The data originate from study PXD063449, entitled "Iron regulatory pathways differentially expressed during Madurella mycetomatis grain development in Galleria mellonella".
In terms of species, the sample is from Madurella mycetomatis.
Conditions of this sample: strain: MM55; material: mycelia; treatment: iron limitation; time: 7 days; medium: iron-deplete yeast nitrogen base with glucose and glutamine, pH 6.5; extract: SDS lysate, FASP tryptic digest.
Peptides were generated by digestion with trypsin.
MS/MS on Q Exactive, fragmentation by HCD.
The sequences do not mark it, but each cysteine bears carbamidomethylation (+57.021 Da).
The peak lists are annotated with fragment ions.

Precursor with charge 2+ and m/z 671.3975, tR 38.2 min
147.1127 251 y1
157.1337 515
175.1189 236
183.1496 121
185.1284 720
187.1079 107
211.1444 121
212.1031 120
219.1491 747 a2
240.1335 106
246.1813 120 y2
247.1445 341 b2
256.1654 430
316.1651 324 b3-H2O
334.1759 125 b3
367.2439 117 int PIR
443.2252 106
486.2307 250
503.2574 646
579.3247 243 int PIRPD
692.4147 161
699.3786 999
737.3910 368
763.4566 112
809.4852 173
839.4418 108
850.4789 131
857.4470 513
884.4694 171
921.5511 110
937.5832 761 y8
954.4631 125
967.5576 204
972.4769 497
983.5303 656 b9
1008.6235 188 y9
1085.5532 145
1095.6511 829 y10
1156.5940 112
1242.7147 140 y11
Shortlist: {"VFSAPIRPDIVK": "firm"}
Modifications: none; Calculated mass: 1340.7816 Da; Explained intensity: 40%; Source protein: Large ribosomal subunit protein uL4 C-terminal domain-containing protein (MMYC01_208991, A0A175VVY8); Protein positions: 26-37; Taxon: Madurella mycetomatis